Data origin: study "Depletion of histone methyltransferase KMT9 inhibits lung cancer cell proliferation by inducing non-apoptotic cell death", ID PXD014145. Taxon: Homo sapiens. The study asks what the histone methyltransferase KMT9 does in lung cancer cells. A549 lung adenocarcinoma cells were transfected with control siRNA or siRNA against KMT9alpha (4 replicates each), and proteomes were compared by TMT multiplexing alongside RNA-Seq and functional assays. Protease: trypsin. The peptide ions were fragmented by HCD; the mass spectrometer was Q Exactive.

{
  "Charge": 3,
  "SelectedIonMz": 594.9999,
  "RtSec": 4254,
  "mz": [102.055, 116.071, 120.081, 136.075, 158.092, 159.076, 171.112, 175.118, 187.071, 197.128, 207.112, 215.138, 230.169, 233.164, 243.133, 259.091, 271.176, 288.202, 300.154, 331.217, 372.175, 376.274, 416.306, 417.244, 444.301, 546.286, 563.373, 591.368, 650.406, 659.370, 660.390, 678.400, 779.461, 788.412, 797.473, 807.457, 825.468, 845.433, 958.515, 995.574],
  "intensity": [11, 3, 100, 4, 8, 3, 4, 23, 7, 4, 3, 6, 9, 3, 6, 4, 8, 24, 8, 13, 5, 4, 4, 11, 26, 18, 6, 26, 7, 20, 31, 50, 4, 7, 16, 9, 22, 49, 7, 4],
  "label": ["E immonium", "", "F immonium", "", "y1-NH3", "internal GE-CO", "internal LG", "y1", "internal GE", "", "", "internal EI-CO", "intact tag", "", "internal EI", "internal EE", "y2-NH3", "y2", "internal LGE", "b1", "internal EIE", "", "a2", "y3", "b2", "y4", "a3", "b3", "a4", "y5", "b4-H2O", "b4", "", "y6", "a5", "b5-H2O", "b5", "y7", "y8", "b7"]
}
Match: [+229.1629]-TLFSFLGEIEELR
Assignment confidence: 99%
PTMs: a TMT 6/10/11-plex tag on the N-terminus; Elemental formula: C80[13C]4H132N17[15N]O24; Calculated monoisotopic mass: 1781.9766 Da; Error: +0.7 ppm; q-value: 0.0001; Organism: Homo sapiens; Observed mass: 1781.978 Da; Order taken from the database: none